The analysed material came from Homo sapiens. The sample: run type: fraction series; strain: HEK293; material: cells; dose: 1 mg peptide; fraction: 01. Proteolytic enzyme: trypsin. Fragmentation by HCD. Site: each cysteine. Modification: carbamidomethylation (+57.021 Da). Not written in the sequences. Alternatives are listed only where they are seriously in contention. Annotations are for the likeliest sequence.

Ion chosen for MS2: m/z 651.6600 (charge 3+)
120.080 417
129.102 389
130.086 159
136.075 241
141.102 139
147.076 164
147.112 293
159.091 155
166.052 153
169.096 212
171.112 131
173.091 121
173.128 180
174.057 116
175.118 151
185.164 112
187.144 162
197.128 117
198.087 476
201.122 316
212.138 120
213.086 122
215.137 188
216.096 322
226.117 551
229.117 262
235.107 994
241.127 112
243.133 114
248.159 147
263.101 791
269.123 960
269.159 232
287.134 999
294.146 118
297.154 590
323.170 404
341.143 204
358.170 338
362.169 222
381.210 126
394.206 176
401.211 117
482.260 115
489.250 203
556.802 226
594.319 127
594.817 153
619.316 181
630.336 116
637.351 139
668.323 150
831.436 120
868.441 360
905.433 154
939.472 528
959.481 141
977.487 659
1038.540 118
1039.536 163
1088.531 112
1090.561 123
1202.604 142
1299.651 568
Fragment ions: F immonium (120.080); y1-H2O (129.102); y1-NH3 (130.086); y1 (147.112); b2-H2O (198.087); b2 (216.096); int. PAG (226.117); y2 (248.159); b3-H2O (269.123); b3 (287.134); int. APAG (297.154); int. PPQ (323.170); int. PQD (341.143); b4 (358.170); int. APPQ (394.206); y8(2+) (489.250); y5 (637.351); y8-H2O (959.481); y8 (977.487); y10 (1202.604); y11 (1299.651)
Candidates, best first:
  (carb)-ATAAPAGAPPQPQDLEFTK 99%
Modifications: carbamylation on the N-terminus | Chemical formula: C86H133N23O29 | Matched intensity: 49% | Bonds covered: 9 of 18 | Source protein: Cytochrome b-c1 complex subunit 2, mitochondrial (UQCRC2, P22695) | Precursor neutral mass: 1951.958 Da | Order not shown by the fragments: A1-T2, P5-A8, P10-Q11, P12-D14, L15-F17